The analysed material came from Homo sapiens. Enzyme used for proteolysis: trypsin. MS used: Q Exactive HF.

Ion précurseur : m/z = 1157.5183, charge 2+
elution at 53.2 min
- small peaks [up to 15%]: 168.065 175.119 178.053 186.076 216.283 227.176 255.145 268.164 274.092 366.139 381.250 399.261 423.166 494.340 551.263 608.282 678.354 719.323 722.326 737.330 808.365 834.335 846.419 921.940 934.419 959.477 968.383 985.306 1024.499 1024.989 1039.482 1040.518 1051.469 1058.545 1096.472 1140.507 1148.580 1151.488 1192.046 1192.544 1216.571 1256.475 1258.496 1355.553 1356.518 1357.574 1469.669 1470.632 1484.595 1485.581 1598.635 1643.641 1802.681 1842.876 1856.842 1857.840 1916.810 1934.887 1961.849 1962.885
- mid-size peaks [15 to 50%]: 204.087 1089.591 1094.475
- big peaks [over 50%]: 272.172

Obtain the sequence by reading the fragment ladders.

Precursor (2+) at m/z 1157.5183: neutral mass 2313.022 Da.

y ladder (C-terminus first), start = water + proton (19.018):
y1 175.119: +156.101 = R
y2 272.172: +97.053 = P
y3 423.166: +150.994 = C(+47.98)
y4 551.263: +128.097 = K
y5 608.282: +57.019 = G
y6 737.330: +129.048 = E
y7 808.365: +71.035 = A
y8 968.383: +160.018 = C(+57.02)
y10 1256.475: +288.092 = tentatively C(+57.02) + Q, order unknown
y11 1355.553: +99.078 = V
y12 1484.595: +129.042 = E
y 1802.681: +318.086 = an unread stretch
Going from the last y ion to the whole peptide (MH+): 511.35 = an unread stretch

b ions, from the N-terminus, starting at a proton (1.007):
b2 227.176: +226.169 = maybe L/I + L/I
b4 399.261: +172.085 = tentatively A + T, order unknown
b 959.477: +560.216 = an unread stretch
b 1058.545: +99.068 = V

Between the cleavages of b 399.261 and y 1802.681, by the precursor mass: 113.09 = L/I

Result: [226.169][172.085]L[318.086]EV[288.092]C[+57.0215]AEGKC[+47.9847]PR, incomplete where a mass is shown. Mass does not tell L from I, so L stands for either.

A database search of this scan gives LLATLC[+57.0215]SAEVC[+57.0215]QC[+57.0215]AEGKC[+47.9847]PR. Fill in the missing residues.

- LL: calculated 226.168, observed 226.169
- AT: calculated 172.085, observed 172.085
- C[+57.0215]SA: calculated 318.100, observed 318.086
- C[+57.0215]Q: calculated 288.089, observed 288.092
Its calculated mass is 2313.022 Da, and the precursor gives 2313.022.

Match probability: 90%
Marked peaks:
175.12  y(1)
272.17  y(2)
423.17  y(3)
551.26  y(4)
608.28  y(5)
737.33  y(6)
808.37  y(7)
968.38  y(8)
1256.48  y(10)
1355.55  y(11)
1484.60  y(12)
1802.68  y(15)
227.18  b(2)
399.26  b(4)
959.48  b(9)
1058.55  b(10)
255.15  y(2)-NH3
719.32  y(6)-H2O
381.25  b(4)-H2O
494.34  b(5)-H2O